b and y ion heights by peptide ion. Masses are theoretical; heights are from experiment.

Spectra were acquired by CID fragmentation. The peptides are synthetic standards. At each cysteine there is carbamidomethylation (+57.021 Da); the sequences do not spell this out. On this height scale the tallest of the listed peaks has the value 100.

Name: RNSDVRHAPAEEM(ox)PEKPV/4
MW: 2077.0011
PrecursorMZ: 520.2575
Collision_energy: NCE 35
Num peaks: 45
215.139 8 y2
285.168 26 y5(2+)
286.643 1 b5(2+)
289.151 1 b7(3+)
312.830 1 b8(3+)
343.234 4 y3
345.181 1 b9(3+)
358.686 18 y6(2+)
364.694 1 b6(2+)
368.860 3 b10(3+)
411.874 8 b11(3+)
423.207 9 y7(2+)
433.223 5 b7(2+)
450.883 1 y12(3+)
454.888 36 b12(3+)
468.742 8 b8(2+)
472.277 2 y4
473.210 39 b4
487.729 3 y8(2+)
503.900 4 b13(3+)
523.247 1 y9(2+)
535.940 54 y14(3+)
536.251 54 b14(3+)
552.786 7 b10(2+)
569.329 100 y5
572.279 2 b5
574.282 4 y15(3+)
579.265 4 b15(3+)
603.293 1 y16(3+)
607.292 1 y11(2+)
617.308 36 b11(2+)
641.307 1 y17(3+)
654.315 1 b17(3+)
675.822 1 y12(2+)
681.829 40 b12(2+)
716.365 6 y6
728.380 1 b6
753.872 1 y13(2+)
755.347 38 b13(2+)
845.407 1 y7
860.920 1 y15(2+)
865.439 1 b7
868.394 7 b15(2+)
974.450 1 y8
1142.540 1 y10

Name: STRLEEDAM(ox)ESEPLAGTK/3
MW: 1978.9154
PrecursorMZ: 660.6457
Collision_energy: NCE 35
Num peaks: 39
245.155 4 y5(2+)
248.160 3 y2
293.682 7 y6(2+)
305.182 8 y3
345.188 3 b3
358.203 6 y7(2+)
376.219 9 y4
416.196 4 b7(2+)
451.714 17 b8(2+)
458.272 9 b4
466.240 7 y9(2+)
489.303 8 y5
525.232 39 b9(2+)
539.758 36 y10(2+)
575.276 28 y11(2+)
586.356 100 y6
587.315 43 b5
589.753 40 b10(2+)
632.790 42 y12(2+)
633.269 84 b11(2+)
697.791 31 b12(2+)
715.398 34 y7
716.357 20 b6
746.317 6 b13(2+)
802.430 43 y8
818.375 7 y15(2+)
831.384 19 b7
838.378 17 b15(2+)
866.888 11 b16(2+)
902.421 24 b8
917.412 16 b17(2+)
931.473 29 y9
1049.457 6 b9
1078.509 7 y10
1149.546 2 y11
1178.499 3 b10
1265.531 2 b11
1394.574 1 b12
1522.658 1 y14

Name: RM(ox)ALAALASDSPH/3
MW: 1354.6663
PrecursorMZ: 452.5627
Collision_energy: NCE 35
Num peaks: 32
156.077 2 y1
228.098 1 y4(2+)
244.636 1 b4(2+)
253.130 4 y2
271.614 1 y5(2+)
280.155 1 b5(2+)
304.144 1 b2
307.132 10 y6(2+)
315.673 10 b6(2+)
340.162 7 y3
363.674 8 y7(2+)
372.215 67 b7(2+)
375.181 3 b3
399.193 3 y8(2+)
407.734 100 b8(2+)
434.712 3 y9(2+)
451.250 1 b9(2+)
455.188 1 y4
488.265 1 b4
491.254 1 y10(2+)
508.763 9 b10(2+)
526.772 1 y11(2+)
542.221 50 y5
552.279 3 b11(2+)
559.302 6 b5
600.806 1 b12(2+)
613.258 29 y6
630.339 22 b6
726.342 1 y7
743.423 11 b7
797.379 1 y8
814.460 1 b8

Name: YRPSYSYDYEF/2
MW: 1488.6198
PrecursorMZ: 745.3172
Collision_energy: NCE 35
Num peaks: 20
295.129 2 y2
320.172 10 b2
417.224 1 b3
458.192 3 y3
459.211 1 b7(2+)
504.257 11 b4
516.725 2 b8(2+)
573.219 2 y4
598.256 17 b9(2+)
662.778 100 b10(2+)
667.320 8 b5
736.282 18 y5
754.352 3 b6
823.314 2 y6
917.415 10 b7
986.378 4 y7
1032.442 12 b8
1170.463 13 y9
1195.505 17 b9
1324.548 8 b10

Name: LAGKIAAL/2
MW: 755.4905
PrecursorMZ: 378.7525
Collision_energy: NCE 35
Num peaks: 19
132.102 6 y1
185.128 34 b2
203.139 4 y2
242.150 1 b3
242.168 1 b5(2+)
258.181 1 y5(2+)
274.176 1 y3
277.687 1 b6(2+)
286.692 1 y6(2+)
313.205 4 b7(2+)
322.211 3 y7(2+)
370.245 10 b4
387.260 1 y4
483.329 1 b5
515.355 1 y5
554.366 6 b6
572.377 100 y6
625.403 20 b7
643.414 22 y7

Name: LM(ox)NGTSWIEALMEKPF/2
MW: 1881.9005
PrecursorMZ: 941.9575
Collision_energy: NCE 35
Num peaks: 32
263.139 6 y2
375.170 3 b3
391.234 29 y3
432.191 2 b4
520.277 24 y4
533.239 5 b5
539.286 5 y9(2+)
620.271 3 b6
632.326 1 y10(2+)
651.317 100 y5
675.842 2 y11(2+)
726.366 2 y12(2+)
764.401 48 y6
806.350 10 b7
835.438 49 y7
859.418 10 b15(2+)
885.415 14 y15(2+)
919.434 20 b8
964.481 66 y8
1048.477 17 b9
1077.565 49 y9
1119.514 25 b10
1232.598 65 b11
1263.644 39 y10
1350.676 46 y11
1363.638 28 b12
1451.724 10 y12
1492.681 49 b13
1508.745 13 y13
1620.776 89 b14
1622.788 41 y14
1769.824 1 y15

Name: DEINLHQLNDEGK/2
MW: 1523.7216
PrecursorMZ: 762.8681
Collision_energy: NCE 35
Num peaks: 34
245.077 10 b2
333.177 14 y3
338.169 1 y6(2+)
358.161 7 b3
402.198 1 y7(2+)
425.706 1 b7(2+)
448.204 8 y4
470.728 9 y8(2+)
472.204 13 b4
482.248 1 b8(2+)
527.270 5 y9(2+)
539.270 1 b9(2+)
562.247 20 y5
584.291 24 y10(2+)
585.288 19 b5
596.783 1 b10(2+)
640.833 54 y11(2+)
661.305 1 b11(2+)
675.331 34 y6
689.815 2 b12(2+)
705.355 40 y12(2+)
722.347 30 b6
803.389 33 y7
850.405 26 b7
940.448 100 y8
963.489 22 b8
1053.532 25 y9
1077.532 14 b9
1167.575 26 y10
1192.559 37 b10
1280.659 3 y11
1321.602 26 b11
1378.623 7 b12
1409.702 1 y12

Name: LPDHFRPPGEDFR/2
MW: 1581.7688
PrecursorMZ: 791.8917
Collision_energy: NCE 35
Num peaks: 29
322.187 70 y2
326.171 1 b3
432.230 1 b7(2+)
437.214 4 y3
463.230 1 b4
487.246 1 y8(2+)
509.267 1 b9(2+)
560.780 2 y9(2+)
566.257 1 y4
573.788 1 b10(2+)
610.298 2 b5
623.278 1 y5
629.310 90 y10(2+)
631.302 3 b11(2+)
686.823 39 y11(2+)
720.331 2 y6
735.350 1 y12(2+)
766.399 10 b6
817.384 17 y7
863.452 1 b7
960.505 1 b8
973.485 2 y8
1017.526 1 b9
1120.553 1 y9
1146.569 6 b10
1257.612 1 y10
1261.596 100 b11
1372.639 1 y11
1408.664 2 b12

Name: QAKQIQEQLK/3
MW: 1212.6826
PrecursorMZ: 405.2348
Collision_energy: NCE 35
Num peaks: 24
147.113 7 y1
164.603 1 b3(2+)
200.103 2 b2
228.632 1 b4(2+)
259.153 2 y4(2+)
260.197 5 y2
285.174 7 b5(2+)
323.182 23 y5(2+)
328.198 3 b3
349.203 3 b6(2+)
379.724 10 y6(2+)
388.255 22 y3
413.725 2 b7(2+)
443.753 1 y7(2+)
456.257 2 b4
477.754 2 b8(2+)
507.801 14 y8(2+)
517.298 100 y4
534.296 10 b9(2+)
543.319 9 y9(2+)
569.341 10 b5
645.357 35 y5
697.399 1 b6
758.441 1 y6